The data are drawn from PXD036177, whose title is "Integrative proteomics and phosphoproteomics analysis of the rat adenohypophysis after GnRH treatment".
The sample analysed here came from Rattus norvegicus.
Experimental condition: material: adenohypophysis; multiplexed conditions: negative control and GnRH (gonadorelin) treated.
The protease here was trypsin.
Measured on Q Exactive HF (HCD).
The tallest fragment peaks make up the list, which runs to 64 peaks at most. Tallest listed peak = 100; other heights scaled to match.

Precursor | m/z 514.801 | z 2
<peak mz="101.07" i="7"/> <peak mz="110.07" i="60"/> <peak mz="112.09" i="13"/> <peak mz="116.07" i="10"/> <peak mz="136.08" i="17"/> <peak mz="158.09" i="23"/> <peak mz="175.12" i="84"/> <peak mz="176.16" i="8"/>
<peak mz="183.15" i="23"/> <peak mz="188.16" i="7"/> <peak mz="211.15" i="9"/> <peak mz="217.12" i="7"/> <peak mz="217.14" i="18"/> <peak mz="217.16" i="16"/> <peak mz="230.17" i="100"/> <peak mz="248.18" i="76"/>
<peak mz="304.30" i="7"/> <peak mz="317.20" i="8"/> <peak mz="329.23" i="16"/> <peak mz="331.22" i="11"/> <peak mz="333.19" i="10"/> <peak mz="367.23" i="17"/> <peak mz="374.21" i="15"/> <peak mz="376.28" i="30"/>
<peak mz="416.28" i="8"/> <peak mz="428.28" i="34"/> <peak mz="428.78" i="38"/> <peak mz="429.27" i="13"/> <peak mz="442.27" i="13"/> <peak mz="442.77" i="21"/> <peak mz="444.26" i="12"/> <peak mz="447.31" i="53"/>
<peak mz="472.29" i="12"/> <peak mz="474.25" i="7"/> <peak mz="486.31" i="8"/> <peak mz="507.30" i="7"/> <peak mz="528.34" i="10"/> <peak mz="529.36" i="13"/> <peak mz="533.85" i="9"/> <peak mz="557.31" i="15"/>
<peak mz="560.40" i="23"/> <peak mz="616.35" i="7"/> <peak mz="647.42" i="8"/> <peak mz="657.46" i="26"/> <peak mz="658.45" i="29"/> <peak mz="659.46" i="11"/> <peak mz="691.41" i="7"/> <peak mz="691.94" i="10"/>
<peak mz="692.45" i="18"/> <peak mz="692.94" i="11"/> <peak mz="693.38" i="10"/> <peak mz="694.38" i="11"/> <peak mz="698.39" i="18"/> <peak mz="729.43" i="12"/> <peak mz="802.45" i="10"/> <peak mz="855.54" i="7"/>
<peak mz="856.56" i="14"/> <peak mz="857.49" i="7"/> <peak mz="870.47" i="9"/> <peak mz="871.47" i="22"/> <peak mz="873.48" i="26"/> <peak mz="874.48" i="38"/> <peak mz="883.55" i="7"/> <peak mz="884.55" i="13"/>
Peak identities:
- y1 +R, 175.12
- y4 +PLS, 472.29
- y6 +PE, 698.39
- b1 +[TMT6plex]-T, 331.22
- b2 +P, 428.28
- b3 +E, 557.31
- y1-NH3, 158.09
- imm R-NH3, 112.09
- intact tag, 230.17
Possible peptides:
- [TMT6plex]-TPEPLSR [90%]
Modified residues: a TMT 6/10/11-plex tag on the N-terminus
Molecular formula: C42[13C]4H78N11[15N]O14
Monoisotopic mass: 1027.5865 Da
Matched intensity: 25%
Bond coverage: 4 of 6
Protein match: HID1 domain containing (Hid1, D4A0C3)
Organism: Rattus norvegicus
Measured neutral mass: 1027.587 Da
Order not shown by the fragments: P4-S6